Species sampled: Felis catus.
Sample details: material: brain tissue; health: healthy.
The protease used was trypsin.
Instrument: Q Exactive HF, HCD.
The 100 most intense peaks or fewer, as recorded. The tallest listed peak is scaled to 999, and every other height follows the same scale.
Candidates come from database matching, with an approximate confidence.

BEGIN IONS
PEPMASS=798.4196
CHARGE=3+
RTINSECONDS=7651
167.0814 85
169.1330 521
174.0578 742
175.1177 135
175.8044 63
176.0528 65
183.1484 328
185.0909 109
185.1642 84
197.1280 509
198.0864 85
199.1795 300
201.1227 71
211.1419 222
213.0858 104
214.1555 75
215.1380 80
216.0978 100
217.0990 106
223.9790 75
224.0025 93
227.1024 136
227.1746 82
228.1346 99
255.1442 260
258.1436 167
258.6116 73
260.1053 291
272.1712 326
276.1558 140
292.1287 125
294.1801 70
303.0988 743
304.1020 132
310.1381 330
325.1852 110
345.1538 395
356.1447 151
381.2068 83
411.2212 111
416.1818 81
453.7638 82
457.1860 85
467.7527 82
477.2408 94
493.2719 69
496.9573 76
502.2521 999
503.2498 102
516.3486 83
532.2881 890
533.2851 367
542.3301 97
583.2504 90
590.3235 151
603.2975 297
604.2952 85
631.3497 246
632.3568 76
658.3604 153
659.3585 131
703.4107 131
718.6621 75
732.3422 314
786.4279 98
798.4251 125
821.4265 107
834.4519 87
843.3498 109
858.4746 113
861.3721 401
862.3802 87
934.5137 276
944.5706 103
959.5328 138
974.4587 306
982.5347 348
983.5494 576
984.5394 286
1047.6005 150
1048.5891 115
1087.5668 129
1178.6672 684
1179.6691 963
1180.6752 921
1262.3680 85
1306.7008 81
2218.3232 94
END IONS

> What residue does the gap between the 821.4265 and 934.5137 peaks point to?
Peak-to-peak difference 113.0872; matches leucine or isoleucine (L/I), residue mass 113.0841.

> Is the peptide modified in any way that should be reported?
Modifications to report: none.

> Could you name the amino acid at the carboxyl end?
Lysine (K)

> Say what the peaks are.
217.0990	b_2
258.1436	y_2-H2O
276.1558	y_2
356.1447	int. PEE
411.2212	b_7²⁺
467.7527	b_8²⁺
502.2521	y_4
603.2975	y_5
604.2952	y_5 isotope
703.4107	int. PLHELI
732.3422	y_6
821.4265	b_7
861.3721	y_7
862.3802	y_7 isotope
934.5137	b_8
974.4587	y_8
1047.6005	b_9
1087.5668	y_9
1306.7008	b_11

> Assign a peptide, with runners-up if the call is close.
ICKPLHELIMQLLEETPEEK, probability 0.99

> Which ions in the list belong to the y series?
y2, y4, y5, y6, y7, y8 and y9.

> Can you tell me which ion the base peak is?
You are looking at y_4 at m/z 502.2521, which corresponds to the last 4 residues (PEEK), charge 1+.